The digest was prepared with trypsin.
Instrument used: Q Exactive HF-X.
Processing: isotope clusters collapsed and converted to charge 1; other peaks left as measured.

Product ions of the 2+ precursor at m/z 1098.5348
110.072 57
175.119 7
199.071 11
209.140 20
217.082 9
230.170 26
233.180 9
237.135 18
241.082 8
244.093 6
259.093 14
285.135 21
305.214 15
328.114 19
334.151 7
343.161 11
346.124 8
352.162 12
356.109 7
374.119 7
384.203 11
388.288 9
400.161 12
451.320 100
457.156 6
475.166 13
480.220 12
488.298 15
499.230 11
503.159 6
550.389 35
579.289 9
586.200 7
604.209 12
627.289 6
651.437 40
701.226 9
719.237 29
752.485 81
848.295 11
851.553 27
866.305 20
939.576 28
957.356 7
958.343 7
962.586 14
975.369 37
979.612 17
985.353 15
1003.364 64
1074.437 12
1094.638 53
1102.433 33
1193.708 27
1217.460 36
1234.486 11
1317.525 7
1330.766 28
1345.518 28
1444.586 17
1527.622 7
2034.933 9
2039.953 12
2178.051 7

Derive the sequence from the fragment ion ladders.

For the precursor at m/z 1098.5348 in charge state 2+, the neutral mass is 2195.055 Da.

The y series goes from the C-terminus, and its starting value is water plus a proton (19.018):
y1 451.320: +432.302 = K(+304.21)
y2 550.389: +99.069 = V
y3 651.437: +101.048 = T
y4 752.485: +101.048 = T
y5 851.553: +99.068 = V
y6 979.612: +128.059 = Q
y7 1094.638: +115.026 = D
y8 1193.708: +99.070 = V
y9 1330.766: +137.058 = H
From the final y ion to the full peptide (MH+): 865.30 = an unresolved gap

Reading the b ions from the N-terminus, with a proton (1.007) as the start:
b2 217.082: +216.075 = a gap that fits D + T, or E + S (order open)
b3 346.124: +129.042 = E
b4 475.166: +129.042 = E
b5 604.209: +129.043 = E
b6 719.237: +115.028 = D
b7 866.305: +147.068 = F
b8 1003.364: +137.059 = H
b9 1102.433: +99.069 = V
b10 1217.460: +115.027 = D
b11 1345.518: +128.058 = Q
b12 1444.586: +99.068 = V

Putting the steps together: [216.075 Da]EEEDFHVDQVTTVK[TMTpro]. This is not a full sequence.

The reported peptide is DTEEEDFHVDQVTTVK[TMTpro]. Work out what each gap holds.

DT accounts for the 216.075 gap (calc. 216.075).
Calculated mass 2195.055 Da; observed 2195.055 Da.

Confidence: 0.99
What each peak is: 451.320: y1; 752.485: y4; 1003.364: b8; 110.072: imm. H; 1094.638: y7; 651.437: y3; 975.369: a8; 1217.460: b10; 550.389: y2; 1102.433: b9; 719.237: b6; 1345.518: b11; 1330.766: y9; 1193.708: y8; 851.553: y5; 285.135: int. FH; 209.140: int. HV-CO; 866.305: b7; 328.114: b3-H2O; 237.135: int. HV; 979.612: y6; 1444.586: b12; 985.353: b8-H2O; 305.214: tag ion; 259.093: int. EE; 962.586: y6-NH3; 475.166: b4; 480.220: int. HVDQ; 352.162: int. HVD; 1074.437: a9; 400.161: int. DFH; 604.209: b5; 499.230: int. DFHV; 343.161: int. VDQ; 199.071: b2-H2O; 384.203: int. FHV; 848.295: b7-H2O; 701.226: b6-H2O; 217.082: b2; 241.082: int. EE-H2O; 346.124: b3; 586.200: b5-H2O; 374.119: int. EED; 356.109: int. EED-H2O; 1317.525: a11; 1527.622: b13-H2O; 457.156: b4-H2O; 503.159: int. EEED; 244.093: int. DQ